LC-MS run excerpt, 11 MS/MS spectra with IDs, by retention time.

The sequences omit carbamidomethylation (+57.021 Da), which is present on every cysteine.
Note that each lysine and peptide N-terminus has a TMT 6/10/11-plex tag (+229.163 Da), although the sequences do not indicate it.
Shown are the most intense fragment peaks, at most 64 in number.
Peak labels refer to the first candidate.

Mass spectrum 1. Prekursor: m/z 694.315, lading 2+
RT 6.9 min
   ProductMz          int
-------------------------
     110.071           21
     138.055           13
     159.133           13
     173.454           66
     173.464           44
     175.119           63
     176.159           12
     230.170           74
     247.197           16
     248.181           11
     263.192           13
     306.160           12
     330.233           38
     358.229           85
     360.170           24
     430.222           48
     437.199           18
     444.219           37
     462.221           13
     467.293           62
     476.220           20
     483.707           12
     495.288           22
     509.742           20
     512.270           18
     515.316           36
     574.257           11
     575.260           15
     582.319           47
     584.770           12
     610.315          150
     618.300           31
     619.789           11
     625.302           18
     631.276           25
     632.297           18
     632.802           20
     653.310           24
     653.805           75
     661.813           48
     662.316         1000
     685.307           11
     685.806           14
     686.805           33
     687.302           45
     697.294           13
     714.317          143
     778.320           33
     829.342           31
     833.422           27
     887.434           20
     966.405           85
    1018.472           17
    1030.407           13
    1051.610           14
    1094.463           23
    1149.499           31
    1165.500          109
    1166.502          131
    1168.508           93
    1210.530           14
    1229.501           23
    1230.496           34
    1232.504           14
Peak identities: 175.12 is y1; 306.16 is y2; 437.20 is y3; 574.26 is y4; 631.28 is y5; 778.32 is y6; 1030.41 is y8; 358.23 is b1; 495.29 is b2; 610.32 is b3; 476.22 is b6++; 714.32 is y6-CH4SO; 829.34 is y7-CH4SO; 966.41 is y8-CH4SO; 887.43 is b6-CH4SO; 1018.47 is b7-CH4SO; 330.23 is a1; 467.29 is a2; 582.32 is a3; 662.32 is parent-CH4SO++; 685.31 is parent-H2O++; 685.81 is parent-NH3++; 110.07 is imm H; 230.17 is whole tag
ID: QHDM(ox)GHMMR 0.99
Chemical formula: C52[13C]4H91N18[15N]O16S3; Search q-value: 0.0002

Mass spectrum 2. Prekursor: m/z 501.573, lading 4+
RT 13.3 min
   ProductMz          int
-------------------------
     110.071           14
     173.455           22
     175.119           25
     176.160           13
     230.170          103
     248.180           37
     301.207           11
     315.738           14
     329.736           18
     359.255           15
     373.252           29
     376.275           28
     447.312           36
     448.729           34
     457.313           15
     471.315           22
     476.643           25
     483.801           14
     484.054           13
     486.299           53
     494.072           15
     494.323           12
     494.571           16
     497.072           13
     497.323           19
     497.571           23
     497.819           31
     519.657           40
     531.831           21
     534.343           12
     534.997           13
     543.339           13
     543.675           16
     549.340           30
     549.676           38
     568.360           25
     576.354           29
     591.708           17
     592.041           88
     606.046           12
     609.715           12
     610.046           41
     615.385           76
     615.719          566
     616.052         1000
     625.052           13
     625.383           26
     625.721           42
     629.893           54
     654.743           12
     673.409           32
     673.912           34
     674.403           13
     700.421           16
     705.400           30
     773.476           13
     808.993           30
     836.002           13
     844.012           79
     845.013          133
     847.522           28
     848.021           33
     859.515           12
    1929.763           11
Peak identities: 376.28 is y1; 447.31 is y2; 576.35 is y3; 705.40 is y4; 531.83 is y5++; 629.89 is y7++; 673.41 is y8++; 568.36 is y9+++; 301.21 is b1; 329.74 is b2++; 373.25 is b3++; 471.32 is b5++; 476.64 is b7+++; 519.66 is b8+++; 543.34 is b9+++; 497.07 is parent-H2O++++; 230.17 is whole tag; 497.32 is parent-H2O++++ isotope; 497.57 is parent-H2O++++ 2nd isotope; 497.82 is parent-H2O++++ 3rd isotope; 543.68 is b9+++ isotope; 673.91 is y8++ isotope
ID: AKSPVKEEAK 0.90
Chemical formula: C79[13C]16H163N17[15N]4O24; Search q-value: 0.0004

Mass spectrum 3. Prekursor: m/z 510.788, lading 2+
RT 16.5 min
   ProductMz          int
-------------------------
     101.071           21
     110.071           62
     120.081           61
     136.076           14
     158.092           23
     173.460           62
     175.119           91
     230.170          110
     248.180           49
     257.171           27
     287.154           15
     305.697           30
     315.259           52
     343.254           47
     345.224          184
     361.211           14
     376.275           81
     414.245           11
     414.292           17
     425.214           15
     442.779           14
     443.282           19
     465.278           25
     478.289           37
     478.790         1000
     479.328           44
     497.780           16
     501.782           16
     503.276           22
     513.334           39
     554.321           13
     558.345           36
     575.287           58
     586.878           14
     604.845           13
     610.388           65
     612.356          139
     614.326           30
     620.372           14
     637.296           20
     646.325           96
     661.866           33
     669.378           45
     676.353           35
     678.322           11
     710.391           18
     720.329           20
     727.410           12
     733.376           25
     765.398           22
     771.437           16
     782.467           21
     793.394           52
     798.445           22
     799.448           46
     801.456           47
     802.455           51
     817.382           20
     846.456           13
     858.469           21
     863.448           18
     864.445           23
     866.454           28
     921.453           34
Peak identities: 175.12 is y1; 345.22 is y3; 678.32 is y6; 343.25 is b1; 414.29 is b2; 676.35 is b4; 733.38 is b5; 846.46 is b6; 158.09 is y1-NH3; 614.33 is y6-CH4SO; 612.36 is b4-CH4SO; 669.38 is b5-CH4SO; 315.26 is a1; 478.79 is parent-CH4SO++; 501.78 is parent-H2O++; 230.17 is whole tag
ID: IAM(ox)DGLR 0.95
Chemical formula: C40[13C]4H78N11[15N]O13S; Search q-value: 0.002

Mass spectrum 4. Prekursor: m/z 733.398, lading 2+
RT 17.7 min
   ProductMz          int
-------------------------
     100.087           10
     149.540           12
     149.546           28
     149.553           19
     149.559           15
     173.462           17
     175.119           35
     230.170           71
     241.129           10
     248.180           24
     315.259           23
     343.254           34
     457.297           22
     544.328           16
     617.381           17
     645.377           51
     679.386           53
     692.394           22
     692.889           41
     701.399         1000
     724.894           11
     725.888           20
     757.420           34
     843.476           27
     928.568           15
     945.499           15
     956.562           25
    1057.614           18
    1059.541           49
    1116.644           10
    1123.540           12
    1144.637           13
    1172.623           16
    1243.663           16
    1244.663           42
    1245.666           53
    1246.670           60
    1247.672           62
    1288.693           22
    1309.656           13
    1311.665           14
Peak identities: 175.12 is y1; 1123.54 is y10; 343.25 is b1; 457.30 is b2; 544.33 is b3; 645.38 is b4; 843.48 is b6; 956.56 is b7; 1057.61 is b8; 1144.64 is b9; 757.42 is y7-CH4SO; 945.50 is y9-CH4SO; 1059.54 is y10-CH4SO; 315.26 is a1; 617.38 is a4; 928.57 is a7; 1116.64 is a9; 701.40 is parent-CH4SO++; 230.17 is whole tag
ID: LNSTPTITSM(ox)R 0.90
Chemical formula: C58[13C]4H109N16[15N]O21S; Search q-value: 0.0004

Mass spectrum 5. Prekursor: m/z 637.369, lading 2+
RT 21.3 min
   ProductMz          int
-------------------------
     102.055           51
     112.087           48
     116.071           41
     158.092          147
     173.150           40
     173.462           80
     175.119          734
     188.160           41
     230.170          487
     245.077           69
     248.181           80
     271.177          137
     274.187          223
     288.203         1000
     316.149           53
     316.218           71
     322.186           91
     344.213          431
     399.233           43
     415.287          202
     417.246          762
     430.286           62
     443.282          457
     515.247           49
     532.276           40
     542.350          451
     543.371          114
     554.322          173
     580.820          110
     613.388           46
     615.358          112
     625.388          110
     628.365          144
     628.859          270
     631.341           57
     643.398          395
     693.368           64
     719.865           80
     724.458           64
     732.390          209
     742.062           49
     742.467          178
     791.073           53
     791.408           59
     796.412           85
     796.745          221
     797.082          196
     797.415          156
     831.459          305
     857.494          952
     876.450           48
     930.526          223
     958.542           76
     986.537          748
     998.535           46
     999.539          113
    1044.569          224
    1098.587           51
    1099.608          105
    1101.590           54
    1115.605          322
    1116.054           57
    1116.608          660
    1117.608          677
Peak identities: 175.12 is y1; 288.20 is y2; 417.25 is y3; 532.28 is y4; 631.34 is y5; 732.39 is y6; 831.46 is y7; 930.53 is y8; 344.21 is b1; 443.28 is b2; 542.35 is b3; 643.40 is b4; 742.47 is b5; 857.49 is b6; 986.54 is b7; 158.09 is y1-NH3; 271.18 is y2-NH3; 399.23 is y3-H2O; 515.25 is y4-NH3; 625.39 is b4-H2O; 724.46 is b5-H2O; 316.22 is a1; 415.29 is a2; 958.54 is a7; 628.37 is parent-H2O++; 628.86 is parent-NH3++; 245.08 is internal DE; 316.15 is internal TVD; 102.06 is imm E; 112.09 is imm R-NH3; 230.17 is whole tag
ID: NVVTVDELR 0.99
Chemical formula: C52[13C]4H97N14[15N]O18; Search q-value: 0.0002

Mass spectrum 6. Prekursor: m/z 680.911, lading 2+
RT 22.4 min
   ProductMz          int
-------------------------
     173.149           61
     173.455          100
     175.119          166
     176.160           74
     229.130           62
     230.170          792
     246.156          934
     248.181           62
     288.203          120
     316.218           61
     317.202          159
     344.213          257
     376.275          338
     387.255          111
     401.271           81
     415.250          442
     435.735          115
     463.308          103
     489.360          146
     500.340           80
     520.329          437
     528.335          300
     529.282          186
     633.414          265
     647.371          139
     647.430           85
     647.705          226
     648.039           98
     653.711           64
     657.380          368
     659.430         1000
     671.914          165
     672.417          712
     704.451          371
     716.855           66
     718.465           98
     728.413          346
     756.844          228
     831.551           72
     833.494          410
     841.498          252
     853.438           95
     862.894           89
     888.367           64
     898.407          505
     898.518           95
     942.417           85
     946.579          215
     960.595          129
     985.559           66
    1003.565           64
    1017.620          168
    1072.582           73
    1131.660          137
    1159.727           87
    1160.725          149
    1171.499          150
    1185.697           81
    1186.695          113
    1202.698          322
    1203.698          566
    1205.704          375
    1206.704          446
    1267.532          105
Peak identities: 376.28 is y1; 463.31 is y2; 520.33 is y3; 633.41 is y4; 704.45 is y5; 833.49 is y6; 946.58 is y7; 1017.62 is y8; 344.21 is b1; 415.25 is b2; 528.34 is b3; 657.38 is b4; 728.41 is b5; 841.50 is b6; 898.52 is b7; 985.56 is b8; 316.22 is a1; 387.26 is a2; 500.34 is a3; 671.91 is parent-H2O++; 230.17 is whole tag
ID: NAIEALGSK 0.99
Chemical formula: C54[13C]8H107N13[15N]2O18; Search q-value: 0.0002

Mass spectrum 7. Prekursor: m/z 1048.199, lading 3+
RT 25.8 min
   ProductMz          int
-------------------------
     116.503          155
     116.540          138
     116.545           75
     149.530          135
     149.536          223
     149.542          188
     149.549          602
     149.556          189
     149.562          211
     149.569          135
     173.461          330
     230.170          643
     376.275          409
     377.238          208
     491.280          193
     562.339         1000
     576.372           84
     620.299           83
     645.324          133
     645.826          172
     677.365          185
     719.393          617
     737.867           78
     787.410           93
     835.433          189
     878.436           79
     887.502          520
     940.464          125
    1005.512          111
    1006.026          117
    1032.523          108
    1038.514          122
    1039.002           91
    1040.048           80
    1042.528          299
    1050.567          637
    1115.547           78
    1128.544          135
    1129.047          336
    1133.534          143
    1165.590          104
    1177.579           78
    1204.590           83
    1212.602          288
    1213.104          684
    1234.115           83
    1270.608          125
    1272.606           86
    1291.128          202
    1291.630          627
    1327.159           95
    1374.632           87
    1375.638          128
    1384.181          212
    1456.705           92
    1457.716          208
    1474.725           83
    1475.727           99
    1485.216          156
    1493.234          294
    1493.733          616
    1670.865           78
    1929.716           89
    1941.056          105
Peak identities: 376.28 is y1; 562.34 is y3; 677.37 is y4; 887.50 is y6; 1050.57 is y7; 1165.59 is y8; 835.43 is y13++; 1212.60 is y20++; 377.24 is b1; 491.28 is b2; 719.39 is b4; 1133.53 is b8; 645.32 is b9++; 1128.54 is b18++; 1291.13 is b21++; 1272.61 is b9-NH3; 1456.71 is b11-NH3; 1375.64 is b23-NH3++; 576.37 is a3; 1042.53 is parent-NH3+++; 620.30 is internal PPPNVD; 230.17 is whole tag; 645.83 is b9++ isotope; 1129.05 is b18++ isotope; 1213.10 is y20++ isotope
ID: FNIDGNNERPSPPPNVDYPLDGEK 0.99
Chemical formula: C133[13C]8H214N34[15N]2O45; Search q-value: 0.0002

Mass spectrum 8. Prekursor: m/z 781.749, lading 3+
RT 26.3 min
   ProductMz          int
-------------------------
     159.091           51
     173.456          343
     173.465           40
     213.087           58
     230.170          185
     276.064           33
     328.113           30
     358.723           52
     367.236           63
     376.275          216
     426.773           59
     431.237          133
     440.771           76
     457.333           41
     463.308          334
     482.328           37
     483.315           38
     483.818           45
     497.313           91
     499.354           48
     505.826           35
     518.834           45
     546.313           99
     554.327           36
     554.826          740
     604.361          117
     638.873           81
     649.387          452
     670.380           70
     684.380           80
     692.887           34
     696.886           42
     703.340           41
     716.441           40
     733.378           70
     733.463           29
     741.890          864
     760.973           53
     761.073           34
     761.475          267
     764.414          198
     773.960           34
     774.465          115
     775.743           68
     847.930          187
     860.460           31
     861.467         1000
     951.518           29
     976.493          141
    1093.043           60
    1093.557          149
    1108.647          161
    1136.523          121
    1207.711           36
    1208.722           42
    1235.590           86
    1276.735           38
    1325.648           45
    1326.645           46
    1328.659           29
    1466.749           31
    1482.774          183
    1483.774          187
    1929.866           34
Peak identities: 376.28 is y1; 463.31 is y2; 649.39 is y3; 764.41 is y4; 861.47 is y5; 431.24 is y5++; 976.49 is y6; 1136.52 is y7; 1235.59 is y8; 499.35 is b2; 733.46 is b4; 367.24 is b4++; 440.77 is b5++; 497.31 is b6++; 1108.65 is b7; 554.83 is b7++; 1207.71 is b8; 604.36 is b8++; 684.38 is b9++; 1482.77 is b10; 741.89 is b10++; 847.93 is b12++; 482.33 is b2-NH3; 716.44 is b4-NH3; 358.72 is b4-NH3++; 546.31 is b7-NH3++; 733.38 is b10-NH3++; 775.74 is parent-H2O+++; 213.09 is internal DP; 276.06 is internal CD; 328.11 is internal DPD; 159.09 is imm W; 230.17 is whole tag; 1208.72 is b8 isotope; 1483.77 is b10 isotope
ID: LRPHFLDVCDPDWSK 0.99
Chemical formula: C101[13C]8H165N25[15N]2O28S; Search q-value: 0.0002

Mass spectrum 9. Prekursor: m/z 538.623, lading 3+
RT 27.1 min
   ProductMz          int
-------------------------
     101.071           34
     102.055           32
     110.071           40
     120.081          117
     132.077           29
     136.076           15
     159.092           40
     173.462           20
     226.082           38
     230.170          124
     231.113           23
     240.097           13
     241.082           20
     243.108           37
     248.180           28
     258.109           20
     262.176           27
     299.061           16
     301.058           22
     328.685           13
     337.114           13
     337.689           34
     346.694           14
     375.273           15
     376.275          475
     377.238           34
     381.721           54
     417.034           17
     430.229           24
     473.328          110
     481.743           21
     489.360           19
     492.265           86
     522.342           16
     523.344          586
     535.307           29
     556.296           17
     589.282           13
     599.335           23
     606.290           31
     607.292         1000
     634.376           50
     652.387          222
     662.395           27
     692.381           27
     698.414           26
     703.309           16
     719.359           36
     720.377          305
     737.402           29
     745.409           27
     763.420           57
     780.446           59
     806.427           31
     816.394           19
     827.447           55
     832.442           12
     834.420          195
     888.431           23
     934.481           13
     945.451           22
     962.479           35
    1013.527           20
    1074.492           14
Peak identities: 376.28 is y1; 523.34 is y2; 262.18 is y2++; 652.39 is y3; 780.45 is y4; 377.24 is b1; 492.27 is b2; 607.29 is b3; 720.38 is b4; 834.42 is b5; 962.48 is b6; 634.38 is y3-H2O; 763.42 is y4-NH3; 381.72 is y4-H2O++; 589.28 is b3-H2O; 945.45 is b6-NH3; 1074.49 is b7-NH3; 692.38 is a4; 806.43 is a5; 934.48 is a6; 240.10 is internal QE-H2O; 243.11 is internal NQ; 258.11 is internal QE; 101.07 is imm Q; 102.06 is imm E; 120.08 is imm F; 230.17 is whole tag
ID: FDDINQEFK 0.99
Chemical formula: C68[13C]8H114N14[15N]2O22; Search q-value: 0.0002

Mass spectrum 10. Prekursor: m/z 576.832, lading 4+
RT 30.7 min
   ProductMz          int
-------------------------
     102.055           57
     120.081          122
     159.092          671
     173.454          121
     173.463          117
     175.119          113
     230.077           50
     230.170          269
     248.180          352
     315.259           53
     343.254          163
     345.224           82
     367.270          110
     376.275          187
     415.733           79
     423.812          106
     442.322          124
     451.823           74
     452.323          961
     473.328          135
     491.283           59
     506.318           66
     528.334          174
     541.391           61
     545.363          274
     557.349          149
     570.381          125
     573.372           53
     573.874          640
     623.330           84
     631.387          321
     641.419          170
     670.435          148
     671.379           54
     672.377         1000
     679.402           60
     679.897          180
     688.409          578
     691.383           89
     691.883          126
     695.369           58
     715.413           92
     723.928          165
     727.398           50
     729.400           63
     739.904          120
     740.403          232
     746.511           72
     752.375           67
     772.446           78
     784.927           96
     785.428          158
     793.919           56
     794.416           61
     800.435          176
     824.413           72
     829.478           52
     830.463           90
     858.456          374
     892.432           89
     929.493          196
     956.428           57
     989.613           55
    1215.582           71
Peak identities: 376.28 is y1; 367.27 is y2++; 423.81 is y3++; 452.32 is y4++; 545.36 is y5++; 573.87 is y6++; 631.39 is y7++; 688.41 is y8++; 723.93 is y9++; 343.25 is b1; 442.32 is b2; 557.35 is b3; 672.38 is b4; 858.46 is b5; 929.49 is b6; 1215.58 is b9; 679.40 is y8-H2O++; 679.90 is y8-NH3++; 715.41 is y9-NH3++; 315.26 is a1; 830.46 is a5; 230.08 is internal ND; 159.09 is imm W; 230.17 is whole tag
ID: IVDDWANDGWGLKK 0.99
Chemical formula: C98[13C]12H169N22[15N]3O28; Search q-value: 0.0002

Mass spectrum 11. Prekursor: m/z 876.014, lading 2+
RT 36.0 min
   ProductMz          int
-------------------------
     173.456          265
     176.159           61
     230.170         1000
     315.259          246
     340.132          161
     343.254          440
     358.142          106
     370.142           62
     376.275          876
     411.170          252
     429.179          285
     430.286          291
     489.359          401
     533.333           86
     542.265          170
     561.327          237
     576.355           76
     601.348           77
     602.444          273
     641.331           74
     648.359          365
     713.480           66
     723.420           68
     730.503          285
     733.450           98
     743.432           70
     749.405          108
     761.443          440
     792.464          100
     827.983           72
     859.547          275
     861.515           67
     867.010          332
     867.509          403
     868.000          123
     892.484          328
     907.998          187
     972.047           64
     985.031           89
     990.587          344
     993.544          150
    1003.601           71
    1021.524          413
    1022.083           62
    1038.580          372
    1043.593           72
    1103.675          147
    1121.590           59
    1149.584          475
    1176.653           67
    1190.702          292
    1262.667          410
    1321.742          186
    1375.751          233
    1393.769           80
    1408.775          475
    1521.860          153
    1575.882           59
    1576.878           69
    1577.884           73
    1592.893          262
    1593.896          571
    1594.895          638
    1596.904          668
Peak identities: 376.28 is y1; 489.36 is y2; 602.44 is y3; 730.50 is y4; 859.55 is y5; 990.59 is y6; 1103.68 is y7; 1190.70 is y8; 1321.74 is y9; 1408.78 is y10; 343.25 is b1; 430.29 is b2; 561.33 is b3; 648.36 is b4; 761.44 is b5; 892.48 is b6; 1021.52 is b7; 1149.58 is b8; 1262.67 is b9; 1375.75 is b10; 713.48 is y4-NH3; 743.43 is b5-H2O; 315.26 is a1; 533.33 is a3; 733.45 is a5; 1121.59 is a8; 867.01 is parent-H2O++; 867.51 is parent-NH3++; 230.17 is whole tag
ID: LSMSLMEQLLK 0.99
Chemical formula: C72[13C]8H141N15[15N]2O21S2; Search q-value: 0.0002

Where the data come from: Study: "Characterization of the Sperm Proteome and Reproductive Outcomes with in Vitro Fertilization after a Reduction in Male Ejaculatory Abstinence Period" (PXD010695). This sample is of Homo sapiens origin. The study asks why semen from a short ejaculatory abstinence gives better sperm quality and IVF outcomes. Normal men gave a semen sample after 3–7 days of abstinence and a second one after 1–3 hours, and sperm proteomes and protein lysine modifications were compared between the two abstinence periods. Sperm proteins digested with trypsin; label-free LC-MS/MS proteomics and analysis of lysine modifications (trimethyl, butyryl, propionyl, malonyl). The sample: material: sperm from semen; clinical group: normal. Protease: trypsin. Precursors were fragmented using HCD; instrument: Orbitrap Fusion.